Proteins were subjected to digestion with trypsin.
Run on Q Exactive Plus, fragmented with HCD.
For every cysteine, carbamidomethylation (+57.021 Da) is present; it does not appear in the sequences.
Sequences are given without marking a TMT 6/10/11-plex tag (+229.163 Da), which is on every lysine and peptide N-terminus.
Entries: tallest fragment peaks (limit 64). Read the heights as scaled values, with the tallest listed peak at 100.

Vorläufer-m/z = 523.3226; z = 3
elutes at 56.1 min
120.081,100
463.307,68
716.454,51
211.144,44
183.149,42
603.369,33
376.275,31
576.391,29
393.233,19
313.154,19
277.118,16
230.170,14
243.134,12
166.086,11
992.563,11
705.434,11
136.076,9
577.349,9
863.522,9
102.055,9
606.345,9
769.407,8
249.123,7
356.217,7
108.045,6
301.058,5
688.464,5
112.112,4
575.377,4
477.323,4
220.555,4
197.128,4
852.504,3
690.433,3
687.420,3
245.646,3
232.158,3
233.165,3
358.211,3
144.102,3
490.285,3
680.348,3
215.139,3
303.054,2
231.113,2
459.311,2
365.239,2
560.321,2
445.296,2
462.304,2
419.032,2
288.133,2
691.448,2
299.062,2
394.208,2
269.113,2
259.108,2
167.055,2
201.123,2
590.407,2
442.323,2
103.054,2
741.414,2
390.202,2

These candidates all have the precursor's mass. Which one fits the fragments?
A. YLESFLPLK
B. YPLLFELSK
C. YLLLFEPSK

The answer is B, YPLLFELSK. Series b and y, matched ions: 2 for A, 12 for B and 4 for C.

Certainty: near certain
Labelled peaks: y1 (376.275); y2 (463.307); y2^2+ (232.158); y3 (576.391); y4 (705.434); y5 (852.504); b1 (393.233); b2 (490.285); b3 (603.369); b4 (716.454); b5 (863.522); b6 (992.563); y2-H2O (445.296); y4-H2O (687.420); a1 (365.239); a3 (575.377); internal PL-CO (183.149); internal LS (201.123); internal PL (211.144); internal EL-CO (215.139); internal EL (243.134); internal FE-CO (249.123); internal FE-H2O (259.108); internal FE (277.118); internal LFE (390.202); immonium E (102.055); immonium F (120.081); immonium Y (136.076); intact tag (230.170)